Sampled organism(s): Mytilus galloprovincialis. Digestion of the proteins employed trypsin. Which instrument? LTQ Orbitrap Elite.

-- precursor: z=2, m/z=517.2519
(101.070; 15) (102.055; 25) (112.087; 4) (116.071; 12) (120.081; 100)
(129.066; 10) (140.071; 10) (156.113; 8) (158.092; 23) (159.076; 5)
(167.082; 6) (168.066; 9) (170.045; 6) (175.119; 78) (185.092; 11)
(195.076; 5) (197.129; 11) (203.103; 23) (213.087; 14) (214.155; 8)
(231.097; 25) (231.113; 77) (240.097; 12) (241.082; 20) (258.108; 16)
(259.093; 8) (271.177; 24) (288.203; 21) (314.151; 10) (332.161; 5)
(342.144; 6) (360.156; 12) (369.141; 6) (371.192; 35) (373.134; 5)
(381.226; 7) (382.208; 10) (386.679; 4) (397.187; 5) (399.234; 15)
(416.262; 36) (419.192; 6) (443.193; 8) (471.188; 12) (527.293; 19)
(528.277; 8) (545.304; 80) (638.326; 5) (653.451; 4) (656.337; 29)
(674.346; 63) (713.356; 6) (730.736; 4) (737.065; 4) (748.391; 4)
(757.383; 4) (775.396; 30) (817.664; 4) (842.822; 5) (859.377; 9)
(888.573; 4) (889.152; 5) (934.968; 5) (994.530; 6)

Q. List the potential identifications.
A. (pyro)-QFTEEQLR
Probability: 99%
Alternatives: none close

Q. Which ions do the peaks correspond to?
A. imm. Q = 101.070; imm. E = 102.055; imm. R-NH3 = 112.087; imm. F = 120.081; y1-NH3 = 158.092; y1 = 175.119; int(TE-CO) = 203.103; int(TE-H2O) = 213.087; int(TE) = 231.097; a2 = 231.113; int(EQ-H2O) = 240.097; int(EE-H2O) = 241.082; int(EQ) = 258.108; int(EE) = 259.093; y2-NH3 = 271.177; y2 = 288.203; a3 = 332.161; b3-H2O = 342.144; b3 = 360.156; int(EQL) = 371.192; y3-NH3 = 399.234; y3 = 416.262; b4-H2O = 471.188; y4-H2O = 527.293; y4-NH3 = 528.277; y4 = 545.304; y5-H2O = 656.337; y5 = 674.346; y6-H2O = 757.383; y6 = 775.396; b7 = 859.377

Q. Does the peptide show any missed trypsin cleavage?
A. None were missed.

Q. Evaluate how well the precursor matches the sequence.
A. By calculation the m/z is 517.2511, which means an error of +1.6 ppm.

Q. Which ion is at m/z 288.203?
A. At m/z 288.203: y2, corresponding to the last 2 residues (LR), charge 1+.

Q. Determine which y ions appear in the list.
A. y1, y2, y3, y4, y5 and y6.